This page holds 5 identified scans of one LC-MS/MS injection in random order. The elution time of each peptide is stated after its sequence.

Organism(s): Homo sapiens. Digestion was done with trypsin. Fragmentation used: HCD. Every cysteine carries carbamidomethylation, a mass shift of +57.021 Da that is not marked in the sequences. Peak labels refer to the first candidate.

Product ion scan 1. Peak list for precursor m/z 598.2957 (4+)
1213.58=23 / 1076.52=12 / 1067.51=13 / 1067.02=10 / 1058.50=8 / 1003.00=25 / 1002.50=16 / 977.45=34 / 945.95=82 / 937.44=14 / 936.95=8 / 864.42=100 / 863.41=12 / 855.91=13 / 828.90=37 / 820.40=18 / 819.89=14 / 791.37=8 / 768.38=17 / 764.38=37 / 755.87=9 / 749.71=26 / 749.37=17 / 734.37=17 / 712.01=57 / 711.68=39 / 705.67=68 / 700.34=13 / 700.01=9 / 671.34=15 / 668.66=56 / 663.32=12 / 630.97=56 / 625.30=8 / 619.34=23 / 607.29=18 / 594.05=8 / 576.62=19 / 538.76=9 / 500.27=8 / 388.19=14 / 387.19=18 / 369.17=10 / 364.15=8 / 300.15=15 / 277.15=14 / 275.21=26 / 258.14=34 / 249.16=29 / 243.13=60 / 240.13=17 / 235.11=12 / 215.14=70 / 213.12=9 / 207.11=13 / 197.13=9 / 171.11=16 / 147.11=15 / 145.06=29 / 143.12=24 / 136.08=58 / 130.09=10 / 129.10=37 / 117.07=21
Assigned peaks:
147.11 → y1+
275.21 → y2+
619.34 → y5+
977.45 → y8+
1076.52 → y9+
538.76 → y9++
1213.58 → y10+
607.29 → y10++
671.34 → y11++
864.42 → y14++
576.62 → y14+++
945.95 → y15++
630.97 → y15+++
1002.50 → y16++
668.66 → y16+++
1067.02 → y17++
711.68 → y17+++
749.37 → y18+++
768.38 → y19+++
145.06 → b2+
258.14 → b3+
387.19 → b4+
500.27 → b5+
734.37 → b7+
863.41 → b8+
764.38 → b13++
828.90 → b14++
129.10 → y1-H2O+
130.09 → y1-NH3+
855.91 → y14-NH3++
936.95 → y15-H2O++
937.44 → y15-NH3++
240.13 → b3-H2O+
369.17 → b4-H2O+
755.87 → b13-NH3++
819.89 → b14-H2O++
820.40 → b14-NH3++
117.07 → a2+
594.05 → precursor-NH3++++
143.12 → int(GL-CO)
171.11 → int(GL)
207.11 → int(YA-CO)
215.14 → int(LE-CO)
235.11 → int(YA)
243.13 → int(LE)
249.16 → int(LY-CO)
277.15 → int(LY)
300.15 → int(GLE)
364.15 → int(YAE)
136.08 → imm. Y
712.01 → y17+++ isotope
749.71 → y18+++ isotope
1003.00 → y16++ isotope
Best hit: SGLELYAEWKHVNEDSQEKK
Chance of being right: 99%
RT: 38.0 min

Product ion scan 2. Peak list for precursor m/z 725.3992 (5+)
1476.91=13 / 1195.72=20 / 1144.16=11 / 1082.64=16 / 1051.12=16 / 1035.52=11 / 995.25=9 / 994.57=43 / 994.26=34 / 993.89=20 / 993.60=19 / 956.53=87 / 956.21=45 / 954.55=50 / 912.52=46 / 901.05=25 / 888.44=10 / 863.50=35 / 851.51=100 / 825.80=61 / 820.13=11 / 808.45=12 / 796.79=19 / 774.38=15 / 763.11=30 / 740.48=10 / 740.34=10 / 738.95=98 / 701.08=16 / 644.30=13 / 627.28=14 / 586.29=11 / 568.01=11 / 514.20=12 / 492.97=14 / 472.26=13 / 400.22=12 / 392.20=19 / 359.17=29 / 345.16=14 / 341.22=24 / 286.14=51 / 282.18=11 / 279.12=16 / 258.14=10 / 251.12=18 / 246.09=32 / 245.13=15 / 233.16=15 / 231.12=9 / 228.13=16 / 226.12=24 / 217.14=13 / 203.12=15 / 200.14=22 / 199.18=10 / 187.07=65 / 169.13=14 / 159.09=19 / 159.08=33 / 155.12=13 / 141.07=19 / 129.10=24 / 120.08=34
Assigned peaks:
954.55 → y8+
1082.64 → y9+
1195.72 → y10+
1476.91 → y13+
738.95 → y13++
492.97 → y13+++
851.51 → y15++
568.01 → y15+++
901.05 → y16++
993.60 → y18++
1051.12 → y19++
701.08 → y19+++
1144.16 → y20++
763.11 → y20+++
796.79 → y21+++
825.80 → y22+++
863.50 → y23+++
912.52 → y24+++
956.21 → y25+++
993.89 → y26+++
187.07 → b2+
286.14 → b3+
644.30 → b6+
888.44 → b8+
129.10 → y1-H2O+
514.20 → b5-NH3+
627.28 → b6-NH3+
159.08 → a2+
258.14 → a3+
200.14 → int(NL-CO)
203.12 → int(VM-CO)
217.14 → int(LM-CO)
226.12 → int(PQ)
228.13 → int(NL)
231.12 → int(VM)
245.13 → int(LM)
246.09 → int(MN)
251.12 → int(MF-CO)
279.12 → int(MF)
282.18 → int(PAI)
341.22 → int(NLL)
345.16 → int(VMN)
359.17 → int(MNL)
392.20 → int(LMF)
400.22 → int(DGKV)
472.26 → int(MNLL)
120.08 → imm. F
159.09 → imm. W
956.53 → y25+++ isotope
Best hit: GEVMNLLMFLSTWDGKVPQPAILKPRPLWTGK
Chance of being right: 99%
RT: 58.2 min

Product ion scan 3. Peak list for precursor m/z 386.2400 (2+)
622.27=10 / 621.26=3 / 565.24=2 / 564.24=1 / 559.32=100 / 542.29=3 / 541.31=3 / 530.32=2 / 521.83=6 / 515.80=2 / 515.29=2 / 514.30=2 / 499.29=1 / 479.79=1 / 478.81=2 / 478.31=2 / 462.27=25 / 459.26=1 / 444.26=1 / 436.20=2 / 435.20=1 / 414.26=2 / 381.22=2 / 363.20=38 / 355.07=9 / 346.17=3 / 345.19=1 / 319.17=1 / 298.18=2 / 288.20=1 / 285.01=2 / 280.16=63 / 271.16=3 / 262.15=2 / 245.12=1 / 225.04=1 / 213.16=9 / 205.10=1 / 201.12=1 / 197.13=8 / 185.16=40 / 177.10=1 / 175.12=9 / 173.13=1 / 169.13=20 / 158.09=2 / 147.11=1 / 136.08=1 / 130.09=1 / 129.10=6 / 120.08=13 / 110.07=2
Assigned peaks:
175.12 → y1+
262.15 → y2+
363.20 → y3+
462.27 → y4+
559.32 → y5+
280.16 → y5++
213.16 → b2+
158.09 → y1-NH3+
245.12 → y2-NH3+
345.19 → y3-H2O+
346.17 → y3-NH3+
444.26 → y4-H2O+
541.31 → y5-H2O+
542.29 → y5-NH3+
271.16 → y5-H2O++
185.16 → a2+
169.13 → int(PV-CO)
173.13 → int(VT-CO)
197.13 → int(PV)
201.12 → int(VT)
298.18 → int(PVT)
Best hit: VIPVTSR
Chance of being right: 99%
RT: 25.0 min

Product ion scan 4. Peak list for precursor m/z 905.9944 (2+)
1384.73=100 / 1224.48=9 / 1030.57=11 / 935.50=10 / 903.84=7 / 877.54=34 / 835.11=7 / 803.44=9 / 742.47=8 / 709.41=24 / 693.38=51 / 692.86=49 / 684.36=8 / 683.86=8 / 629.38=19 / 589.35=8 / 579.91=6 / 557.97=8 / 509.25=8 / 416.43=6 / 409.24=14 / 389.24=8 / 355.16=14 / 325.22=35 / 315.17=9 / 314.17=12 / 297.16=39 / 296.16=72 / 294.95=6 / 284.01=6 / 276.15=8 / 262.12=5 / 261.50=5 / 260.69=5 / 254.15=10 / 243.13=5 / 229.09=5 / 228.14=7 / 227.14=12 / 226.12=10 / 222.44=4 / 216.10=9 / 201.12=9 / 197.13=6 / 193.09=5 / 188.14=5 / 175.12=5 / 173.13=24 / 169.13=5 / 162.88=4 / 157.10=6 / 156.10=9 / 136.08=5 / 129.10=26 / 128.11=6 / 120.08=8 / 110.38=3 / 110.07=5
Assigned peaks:
276.15 → y2+
389.24 → y3+
589.35 → y5+
803.44 → y7+
1030.57 → y9+
1384.73 → y12+
692.86 → y12++
156.10 → b1+
227.14 → b2+
314.17 → b3+
129.10 → y1-H2O+
683.86 → y12-H2O++
684.36 → y12-NH3++
296.16 → b3-H2O+
409.24 → b4-H2O+
128.11 → a1+
173.13 → int(SL-CO)
201.12 → int(SL)
226.12 → int(PQ)
228.14 → int(VQ)
243.13 → int(LE)
355.16 → int(PQE)
Best hit: [Acetyl]-IASLPQEVQDVSLLEK
Chance of being right: 99%
RT: 54.4 min

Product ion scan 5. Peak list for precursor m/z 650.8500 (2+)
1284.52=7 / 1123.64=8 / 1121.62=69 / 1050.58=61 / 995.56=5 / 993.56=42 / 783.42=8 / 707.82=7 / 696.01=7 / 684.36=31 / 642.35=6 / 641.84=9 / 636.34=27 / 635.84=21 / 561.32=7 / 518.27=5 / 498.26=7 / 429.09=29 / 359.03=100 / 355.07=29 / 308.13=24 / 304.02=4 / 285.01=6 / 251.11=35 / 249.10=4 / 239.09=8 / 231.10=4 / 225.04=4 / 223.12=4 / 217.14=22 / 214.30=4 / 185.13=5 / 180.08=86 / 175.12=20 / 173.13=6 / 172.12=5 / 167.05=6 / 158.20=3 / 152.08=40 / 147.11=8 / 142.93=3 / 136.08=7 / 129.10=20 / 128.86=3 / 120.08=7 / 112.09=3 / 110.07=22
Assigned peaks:
175.12 → y1+
498.26 → y3+
684.36 → y5+
783.42 → y6+
993.56 → y8+
1050.58 → y9+
1121.62 → y10+
561.32 → y10++
180.08 → b1+
251.11 → b2+
308.13 → b3+
518.27 → b5+
152.08 → a1+
223.12 → a2+
641.84 → precursor-H2O++
110.07 → imm. H
112.09 → imm. R-NH3
Best hit: [Acetyl]-HAGPIVSVWHR
Chance of being right: 99%
RT: 36.0 min